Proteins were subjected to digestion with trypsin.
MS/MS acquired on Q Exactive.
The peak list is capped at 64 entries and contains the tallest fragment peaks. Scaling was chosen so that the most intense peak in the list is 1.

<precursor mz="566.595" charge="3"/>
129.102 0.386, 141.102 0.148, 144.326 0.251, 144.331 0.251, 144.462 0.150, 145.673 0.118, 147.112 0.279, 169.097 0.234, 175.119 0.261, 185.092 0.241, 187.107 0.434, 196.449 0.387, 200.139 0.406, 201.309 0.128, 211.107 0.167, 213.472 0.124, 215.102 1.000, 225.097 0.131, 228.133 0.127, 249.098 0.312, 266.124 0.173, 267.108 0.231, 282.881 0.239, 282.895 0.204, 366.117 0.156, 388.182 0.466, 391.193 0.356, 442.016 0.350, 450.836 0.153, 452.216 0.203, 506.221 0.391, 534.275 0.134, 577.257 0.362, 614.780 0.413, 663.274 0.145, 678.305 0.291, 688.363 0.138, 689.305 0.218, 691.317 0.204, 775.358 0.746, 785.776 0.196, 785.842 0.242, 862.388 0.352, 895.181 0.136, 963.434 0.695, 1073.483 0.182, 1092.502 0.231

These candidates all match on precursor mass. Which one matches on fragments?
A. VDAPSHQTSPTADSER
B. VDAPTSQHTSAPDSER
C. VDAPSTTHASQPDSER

A

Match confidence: almost certain
Explained peaks: 141.102 is int. AP-CO, 169.097 is int. AP, 175.119 is y1, 185.092 is int. PS, 187.107 is a2, 215.102 is b2, 225.097 is int. SH, 266.124 is int. HQ, 388.182 is y7 2+, 391.193 is y3, 452.216 is b5-H2O, 506.221 is y4, 577.257 is y5, 614.780 is y11 2+, 678.305 is y6, 689.305 is b14-NH3 2+, 775.358 is y7, 862.388 is y8, 963.434 is y9, 1073.483 is y10-H2O